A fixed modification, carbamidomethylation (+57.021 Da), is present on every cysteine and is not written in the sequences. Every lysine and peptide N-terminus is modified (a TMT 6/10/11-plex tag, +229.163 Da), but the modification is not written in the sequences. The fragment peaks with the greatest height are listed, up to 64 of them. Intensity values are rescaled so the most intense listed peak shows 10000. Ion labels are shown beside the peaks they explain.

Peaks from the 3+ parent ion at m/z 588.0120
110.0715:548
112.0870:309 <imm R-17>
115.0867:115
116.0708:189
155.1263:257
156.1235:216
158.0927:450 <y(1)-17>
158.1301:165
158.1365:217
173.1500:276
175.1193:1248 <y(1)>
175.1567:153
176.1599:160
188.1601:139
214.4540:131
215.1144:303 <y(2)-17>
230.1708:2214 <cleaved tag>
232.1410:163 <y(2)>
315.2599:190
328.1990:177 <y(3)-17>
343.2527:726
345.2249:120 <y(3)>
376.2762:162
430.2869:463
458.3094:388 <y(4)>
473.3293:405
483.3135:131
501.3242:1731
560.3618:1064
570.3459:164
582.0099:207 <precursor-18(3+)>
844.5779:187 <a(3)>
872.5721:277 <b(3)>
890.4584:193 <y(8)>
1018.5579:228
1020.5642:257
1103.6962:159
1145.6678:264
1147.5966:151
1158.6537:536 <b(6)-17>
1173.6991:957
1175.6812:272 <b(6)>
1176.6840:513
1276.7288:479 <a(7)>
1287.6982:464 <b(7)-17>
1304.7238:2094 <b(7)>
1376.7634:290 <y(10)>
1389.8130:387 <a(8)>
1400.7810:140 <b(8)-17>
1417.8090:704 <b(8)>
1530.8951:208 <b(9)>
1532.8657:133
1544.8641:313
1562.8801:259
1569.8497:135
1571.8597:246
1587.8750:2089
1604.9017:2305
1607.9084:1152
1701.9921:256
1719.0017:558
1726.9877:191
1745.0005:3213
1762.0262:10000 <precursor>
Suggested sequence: RKESTDEILGR, secure
PTMs: only the fixed ones; Formula: C69[13C]8H134N20[15N]2O24; Theoretical neutral mass: 1761.0150 Da; From protein: Rab3 GTPase-activating protein catalytic subunit (RAB3GAP1, Q15042); Observed mass: 1761.014 Da; Residues the ladder does not order: K2-E3, S4-D6

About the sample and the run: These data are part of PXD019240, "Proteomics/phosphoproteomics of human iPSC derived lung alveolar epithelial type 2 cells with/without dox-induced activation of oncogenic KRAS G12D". The sample analysed here came from Homo sapiens. Experimental condition: strain: iPSC line with NKX2-1 GFP and SFTPC tdTomato reporters; material: iPSC-derived alveolar epithelial type 2 cells; genotype: doxycycline-inducible KRAS G12D in AAVS1; extract: whole proteome; tmt mix: doxycycline vs vehicle. Enzymatic digestion was performed using trypsin. Mass spectrometer used: Q Exactive HF-X. These are deconvoluted peaks, so an ion of higher charge, the precursor included, can appear at its 1+ m/z.